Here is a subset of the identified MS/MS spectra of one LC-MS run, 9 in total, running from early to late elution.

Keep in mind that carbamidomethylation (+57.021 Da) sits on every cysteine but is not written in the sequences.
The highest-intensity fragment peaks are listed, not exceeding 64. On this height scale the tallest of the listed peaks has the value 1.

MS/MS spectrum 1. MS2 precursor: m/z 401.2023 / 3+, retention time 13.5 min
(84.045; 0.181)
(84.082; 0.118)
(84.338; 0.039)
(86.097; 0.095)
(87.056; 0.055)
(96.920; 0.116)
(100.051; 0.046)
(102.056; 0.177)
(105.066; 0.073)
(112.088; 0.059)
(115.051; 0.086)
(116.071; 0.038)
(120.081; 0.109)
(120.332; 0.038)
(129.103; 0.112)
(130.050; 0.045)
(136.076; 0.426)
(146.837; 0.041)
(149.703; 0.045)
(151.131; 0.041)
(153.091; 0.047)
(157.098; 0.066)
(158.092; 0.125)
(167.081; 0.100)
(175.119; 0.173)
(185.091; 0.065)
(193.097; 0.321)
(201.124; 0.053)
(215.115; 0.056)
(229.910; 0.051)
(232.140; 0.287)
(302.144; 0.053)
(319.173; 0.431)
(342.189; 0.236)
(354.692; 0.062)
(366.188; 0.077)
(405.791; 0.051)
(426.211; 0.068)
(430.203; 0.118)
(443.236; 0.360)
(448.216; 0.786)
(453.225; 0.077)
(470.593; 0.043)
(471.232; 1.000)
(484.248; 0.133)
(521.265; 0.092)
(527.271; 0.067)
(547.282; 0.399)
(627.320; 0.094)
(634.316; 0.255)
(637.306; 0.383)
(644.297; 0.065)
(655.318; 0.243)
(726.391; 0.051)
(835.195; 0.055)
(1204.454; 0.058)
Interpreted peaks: 175.119 y1 +R, 448.216 y4 +SDA, 547.282 y5 +V, 115.051 b2 +GG, 215.115 b5++ +SRA, 655.318 b7 +PE, 158.092 y1-NH3, 430.203 y4-H2O, 637.306 b7-H2O, 87.056 a2, 627.320 a7, 84.045 imm. E-H2O, 102.056 imm. E, 112.088 imm. R-NH3
Call: GGSRAPEVSDAR (90%)

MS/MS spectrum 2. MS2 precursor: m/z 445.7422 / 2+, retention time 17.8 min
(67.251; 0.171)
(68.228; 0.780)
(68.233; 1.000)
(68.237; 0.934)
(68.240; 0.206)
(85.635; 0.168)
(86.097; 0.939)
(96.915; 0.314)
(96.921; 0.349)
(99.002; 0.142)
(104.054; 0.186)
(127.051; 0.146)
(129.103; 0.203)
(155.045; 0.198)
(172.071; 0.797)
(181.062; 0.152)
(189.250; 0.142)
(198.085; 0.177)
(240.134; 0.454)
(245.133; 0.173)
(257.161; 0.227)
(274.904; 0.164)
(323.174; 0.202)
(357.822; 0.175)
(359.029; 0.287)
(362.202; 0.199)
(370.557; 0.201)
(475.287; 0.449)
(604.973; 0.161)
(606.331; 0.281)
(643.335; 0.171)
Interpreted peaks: 362.202 y3 +SQK, 475.287 y4 +L, 606.331 y5 +M, 172.071 b2 +GN, 129.103 y1-H2O, 155.045 b2-NH3, 257.161 a3, 86.097 imm. L/I, 104.054 imm. M
Call: GNIMLSQK (99%)

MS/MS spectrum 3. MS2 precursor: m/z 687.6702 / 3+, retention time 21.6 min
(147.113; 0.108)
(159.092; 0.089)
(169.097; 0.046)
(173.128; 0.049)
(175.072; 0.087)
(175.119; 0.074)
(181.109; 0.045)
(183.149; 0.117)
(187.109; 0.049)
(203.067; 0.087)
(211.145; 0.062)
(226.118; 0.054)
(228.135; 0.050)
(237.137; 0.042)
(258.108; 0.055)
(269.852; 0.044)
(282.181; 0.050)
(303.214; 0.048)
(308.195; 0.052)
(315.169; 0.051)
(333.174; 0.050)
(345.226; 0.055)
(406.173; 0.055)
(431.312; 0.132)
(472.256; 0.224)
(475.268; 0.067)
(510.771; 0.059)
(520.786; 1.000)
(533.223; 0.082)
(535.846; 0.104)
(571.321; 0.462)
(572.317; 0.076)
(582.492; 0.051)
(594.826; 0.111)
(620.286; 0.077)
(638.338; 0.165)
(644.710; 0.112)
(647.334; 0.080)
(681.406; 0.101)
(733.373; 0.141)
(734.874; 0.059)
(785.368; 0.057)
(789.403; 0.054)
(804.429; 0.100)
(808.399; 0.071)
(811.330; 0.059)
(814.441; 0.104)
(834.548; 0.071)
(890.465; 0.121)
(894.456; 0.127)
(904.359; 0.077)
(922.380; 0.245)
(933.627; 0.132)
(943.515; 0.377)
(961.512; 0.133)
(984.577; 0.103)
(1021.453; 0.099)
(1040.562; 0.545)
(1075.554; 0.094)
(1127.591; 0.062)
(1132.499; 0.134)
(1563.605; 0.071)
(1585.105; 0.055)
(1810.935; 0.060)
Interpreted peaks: 147.113 y1 +K, 620.286 y5, 733.373 y6 +L, 943.515 y8 +PI, 472.256 y8++, 1040.562 y9 +P, 520.786 y9++, 203.067 b2 +SD, 533.223 b5 +SDK, 922.380 b9, 1021.453 b10 +V, 258.108 b5-H2O++, 904.359 b9-H2O, 175.072 a2, 183.149 int(PI-CO), 211.145 int(PI), 228.135 int(QV), 308.195 int(PPI), 315.169 int(SQV)
Call: SDSDKSSSQVPPILQETDK (90%)

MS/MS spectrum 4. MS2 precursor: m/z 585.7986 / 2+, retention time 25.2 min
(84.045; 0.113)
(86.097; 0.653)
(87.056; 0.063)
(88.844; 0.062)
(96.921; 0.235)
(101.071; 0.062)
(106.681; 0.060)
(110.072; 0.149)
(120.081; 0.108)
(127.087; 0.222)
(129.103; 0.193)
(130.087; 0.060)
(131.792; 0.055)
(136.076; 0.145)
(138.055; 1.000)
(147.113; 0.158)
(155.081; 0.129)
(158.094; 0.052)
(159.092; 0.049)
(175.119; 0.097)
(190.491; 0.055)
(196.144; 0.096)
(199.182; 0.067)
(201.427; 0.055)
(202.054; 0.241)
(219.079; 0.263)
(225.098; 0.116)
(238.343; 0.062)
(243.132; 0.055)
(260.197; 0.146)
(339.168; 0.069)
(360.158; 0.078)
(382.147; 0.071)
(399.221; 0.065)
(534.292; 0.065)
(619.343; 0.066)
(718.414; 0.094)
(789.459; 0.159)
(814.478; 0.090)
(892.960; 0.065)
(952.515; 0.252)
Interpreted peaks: 147.113 y1 +K, 260.197 y2 +L, 619.343 y5 +DLM, 718.414 y6 +V, 789.459 y7 +A, 952.515 y8 +Y, 219.079 b2 +AM(ox), 382.147 b3 +Y, 129.103 y1-H2O, 130.087 y1-NH3, 155.081 b2-CH4SO, 360.158 int(DLM), 399.221 int(AVDL), 86.097 imm. L/I, 136.076 imm. Y
Call: AM(ox)YAVDLMLK (99%)

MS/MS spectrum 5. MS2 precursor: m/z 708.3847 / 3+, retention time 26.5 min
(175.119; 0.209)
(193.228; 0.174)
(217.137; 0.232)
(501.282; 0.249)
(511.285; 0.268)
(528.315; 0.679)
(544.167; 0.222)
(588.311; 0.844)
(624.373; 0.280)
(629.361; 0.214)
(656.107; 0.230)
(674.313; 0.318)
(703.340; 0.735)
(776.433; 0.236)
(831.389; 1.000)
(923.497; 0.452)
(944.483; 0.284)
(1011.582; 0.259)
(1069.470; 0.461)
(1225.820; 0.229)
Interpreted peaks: 175.119 y1 +R, 501.282 y4 +PQT, 588.311 y5 +S, 703.340 y6 +D, 944.483 y8 +LQ, 511.285 b5, 624.373 b6 +L
Call: PAVDKLLLEEALQDSPQTR (90%)
Likely also present: GTAYTFFTPGNLK [z=2] - 528.315 y5, 629.361 y6, 776.433 y7, 923.497 y8

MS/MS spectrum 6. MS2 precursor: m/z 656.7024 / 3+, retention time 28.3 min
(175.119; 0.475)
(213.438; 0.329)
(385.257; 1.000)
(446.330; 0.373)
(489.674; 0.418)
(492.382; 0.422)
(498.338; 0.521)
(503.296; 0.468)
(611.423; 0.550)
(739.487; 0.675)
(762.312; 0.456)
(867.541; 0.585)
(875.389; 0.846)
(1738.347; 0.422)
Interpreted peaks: 175.119 y1 +R, 385.257 y3 +PL, 498.338 y4 +L, 611.423 y5 +L, 739.487 y6 +Q, 867.541 y7 +Q, 762.312 b6, 875.389 b7 +I
Call: CKEENTIILQQLLPLR (99%)

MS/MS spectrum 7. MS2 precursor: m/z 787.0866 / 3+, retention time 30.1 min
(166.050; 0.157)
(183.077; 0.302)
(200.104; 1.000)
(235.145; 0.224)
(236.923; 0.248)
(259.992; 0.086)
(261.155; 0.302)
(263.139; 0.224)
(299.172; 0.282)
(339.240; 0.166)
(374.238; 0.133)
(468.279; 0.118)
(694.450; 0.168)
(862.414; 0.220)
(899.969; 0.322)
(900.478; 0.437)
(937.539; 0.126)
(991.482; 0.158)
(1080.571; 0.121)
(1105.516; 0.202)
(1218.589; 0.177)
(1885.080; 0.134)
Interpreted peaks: 261.155 y2 +NK, 374.238 y3 +I, 862.414 y7, 1105.516 y9 +NE, 1218.589 y10 +L, 899.969 y15++, 1080.571 y18++ +VYV, 200.104 b2 +AQ, 299.172 b3 +V, 183.077 b2-NH3, 235.145 int(VY-CO), 263.139 int(VY), 339.240 int(PLK), 468.279 int(PLKE), 694.450 int(PLKELL), 900.478 y15++ M+1
Call: AQVYVPLKELLNETEEEINK (90%)

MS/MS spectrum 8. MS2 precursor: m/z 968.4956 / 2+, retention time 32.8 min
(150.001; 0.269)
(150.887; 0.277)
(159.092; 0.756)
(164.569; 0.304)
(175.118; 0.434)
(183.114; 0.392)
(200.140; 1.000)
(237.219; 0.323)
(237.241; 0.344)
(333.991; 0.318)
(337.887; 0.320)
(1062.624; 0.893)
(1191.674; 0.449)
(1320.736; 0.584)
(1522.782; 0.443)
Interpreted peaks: 175.118 y1 +R, 1062.624 y9, 1191.674 y10 +E, 1320.736 y11 +E, 1522.782 y13 +DS, 200.140 a2, 159.092 imm. W
Call: NIWDSEEYASVLQLLR (90%)

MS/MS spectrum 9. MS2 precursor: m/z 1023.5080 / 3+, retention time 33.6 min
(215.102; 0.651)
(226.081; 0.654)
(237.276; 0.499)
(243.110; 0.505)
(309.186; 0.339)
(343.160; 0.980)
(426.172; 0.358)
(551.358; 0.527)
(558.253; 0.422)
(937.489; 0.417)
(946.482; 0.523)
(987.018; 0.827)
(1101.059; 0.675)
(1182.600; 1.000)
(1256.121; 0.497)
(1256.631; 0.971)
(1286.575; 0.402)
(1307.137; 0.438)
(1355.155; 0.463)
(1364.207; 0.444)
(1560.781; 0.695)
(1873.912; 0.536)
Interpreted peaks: 551.358 y4, 1560.781 y14, 1873.912 y17 +AEL, 937.489 y17++, 987.018 y18++ +V, 1101.059 y20++ +DI, 1182.600 y21++ +Y, 1256.121 y22++ +F, 215.102 b2 +DV, 343.160 b3 +Q, 558.253 b5 +NT, 1355.155 y24-NH3++, 243.110 int(QN), 1256.631 y22++ M+1
Call: DVQNTFYDIVAELGAMEHAQAVDYIKK (90%)

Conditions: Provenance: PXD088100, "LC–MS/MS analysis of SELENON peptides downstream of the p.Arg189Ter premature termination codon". Biological source: Homo sapiens. Digestion: trypsin. Spectra from Q Exactive, fragmentation method HCD.